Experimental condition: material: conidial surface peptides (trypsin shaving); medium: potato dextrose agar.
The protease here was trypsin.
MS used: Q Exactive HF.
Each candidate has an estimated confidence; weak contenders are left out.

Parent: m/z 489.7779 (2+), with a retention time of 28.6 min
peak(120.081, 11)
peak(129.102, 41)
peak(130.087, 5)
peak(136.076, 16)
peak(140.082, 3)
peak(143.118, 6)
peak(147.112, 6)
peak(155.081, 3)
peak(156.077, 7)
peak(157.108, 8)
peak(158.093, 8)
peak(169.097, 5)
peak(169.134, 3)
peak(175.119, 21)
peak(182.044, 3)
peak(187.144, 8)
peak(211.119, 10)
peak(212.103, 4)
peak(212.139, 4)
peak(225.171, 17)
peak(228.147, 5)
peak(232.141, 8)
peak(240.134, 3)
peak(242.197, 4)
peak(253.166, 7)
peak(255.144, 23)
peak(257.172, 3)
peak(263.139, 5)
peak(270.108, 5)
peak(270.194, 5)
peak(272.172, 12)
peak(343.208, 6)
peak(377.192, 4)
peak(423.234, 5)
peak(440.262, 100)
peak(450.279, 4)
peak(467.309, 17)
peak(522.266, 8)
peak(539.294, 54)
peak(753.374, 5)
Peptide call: RLPGDPAPR, probability 0.99
Theoretical neutral mass: 977.5407 Da; Error: +0.6 ppm; Share of listed intensity explained: 58%; Backbone bonds with an ion: 5 of 8; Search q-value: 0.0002; Measured neutral mass: 977.541 Da
Peak identities: 175.119 (y(1) +R), 272.172 (y(2) +P), 343.208 (y(3) +A), 440.262 (y(4) +P), 270.194 (b(2) +RL), 539.294 (b(5) +PGD), 157.108 (y(1)-H2O), 158.093 (y(1)-NH3), 255.144 (y(2)-NH3), 423.234 (y(4)-NH3), 253.166 (b(2)-NH3), 522.266 (b(5)-NH3), 242.197 (a(2)), 155.081 (internal PG), 169.097 (internal PA), 270.108 (internal PGD)